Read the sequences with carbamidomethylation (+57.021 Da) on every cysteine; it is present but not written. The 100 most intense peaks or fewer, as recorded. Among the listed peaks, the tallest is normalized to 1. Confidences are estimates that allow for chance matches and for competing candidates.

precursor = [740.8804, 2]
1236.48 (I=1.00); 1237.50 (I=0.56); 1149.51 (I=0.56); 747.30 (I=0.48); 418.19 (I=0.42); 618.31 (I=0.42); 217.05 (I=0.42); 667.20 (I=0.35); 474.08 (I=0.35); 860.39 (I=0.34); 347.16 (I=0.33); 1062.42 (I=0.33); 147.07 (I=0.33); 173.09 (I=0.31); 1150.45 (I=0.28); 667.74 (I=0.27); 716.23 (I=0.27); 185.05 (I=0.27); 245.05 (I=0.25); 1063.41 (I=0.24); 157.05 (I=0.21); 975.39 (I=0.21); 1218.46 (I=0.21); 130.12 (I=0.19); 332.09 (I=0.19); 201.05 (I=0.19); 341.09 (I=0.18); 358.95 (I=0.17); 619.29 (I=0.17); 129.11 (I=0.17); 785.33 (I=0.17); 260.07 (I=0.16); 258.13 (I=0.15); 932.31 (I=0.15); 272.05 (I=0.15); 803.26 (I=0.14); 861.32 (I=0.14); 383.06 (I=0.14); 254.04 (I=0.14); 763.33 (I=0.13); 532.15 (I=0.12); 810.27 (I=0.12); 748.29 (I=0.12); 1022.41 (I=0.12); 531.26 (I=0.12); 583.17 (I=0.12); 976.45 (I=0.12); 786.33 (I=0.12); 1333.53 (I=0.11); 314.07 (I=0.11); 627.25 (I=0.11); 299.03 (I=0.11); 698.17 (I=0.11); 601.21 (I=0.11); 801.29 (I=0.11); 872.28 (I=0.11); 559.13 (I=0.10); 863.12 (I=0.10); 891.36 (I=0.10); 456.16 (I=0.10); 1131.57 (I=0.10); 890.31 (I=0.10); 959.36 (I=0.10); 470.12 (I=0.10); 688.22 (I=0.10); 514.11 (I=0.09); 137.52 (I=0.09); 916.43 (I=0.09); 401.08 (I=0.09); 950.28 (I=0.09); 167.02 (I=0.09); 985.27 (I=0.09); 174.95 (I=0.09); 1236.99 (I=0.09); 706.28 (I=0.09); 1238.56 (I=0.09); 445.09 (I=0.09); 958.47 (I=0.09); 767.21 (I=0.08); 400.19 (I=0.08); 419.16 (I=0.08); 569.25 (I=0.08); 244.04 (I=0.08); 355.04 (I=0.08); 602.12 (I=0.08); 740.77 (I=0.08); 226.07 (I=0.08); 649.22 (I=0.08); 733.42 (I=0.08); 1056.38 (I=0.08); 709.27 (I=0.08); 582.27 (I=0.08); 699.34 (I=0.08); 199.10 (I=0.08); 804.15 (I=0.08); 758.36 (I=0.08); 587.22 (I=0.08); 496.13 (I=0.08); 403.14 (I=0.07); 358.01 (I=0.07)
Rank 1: FPSSSDLESLASIK
Match probability: 99%
Modified residues: none; Matched intensity: 48%; Backbone bonds with an ion: 13 of 13; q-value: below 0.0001; Taxon: Trichodesmium erythraeum; Measured neutral mass: 1479.746 Da; Residues the ladder does not order: none
Explained peaks: [(129.11, "y1-H2O"), (147.07, "y1"), (217.05, "a2"), (245.05, "b2"), (260.07, "y2"), (314.07, "b3-H2O"), (332.09, "b3"), (347.16, "y3"), (400.19, "y4-H2O"), (401.08, "b4-H2O"), (418.19, "y4"), (531.26, "y5"), (618.31, "y6"), (619.29, "y6 isotope"), (667.20, "y13²⁺"), (706.28, "a7"), (716.23, "b7-H2O"), (747.30, "y7"), (748.29, "y7 isotope"), (860.39, "y8"), (861.32, "y8 isotope"), (932.31, "b9-H2O"), (950.28, "b9"), (958.47, "y9-NH3"), (975.39, "y9"), (976.45, "y9 isotope"), (1062.42, "y10"), (1149.51, "y11"), (1150.45, "y11 isotope"), (1236.48, "y12"), (1333.53, "y13")]

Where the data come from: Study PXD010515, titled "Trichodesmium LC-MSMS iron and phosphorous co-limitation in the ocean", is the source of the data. The biological source of the sample is Trichodesmium erythraeum IMS101. Sample conditions: strain: IMS101. Enzyme: trypsin. What were the spectra measured on? Orbitrap Fusion. The fragment scans are low resolution (about ±0.5 m/z).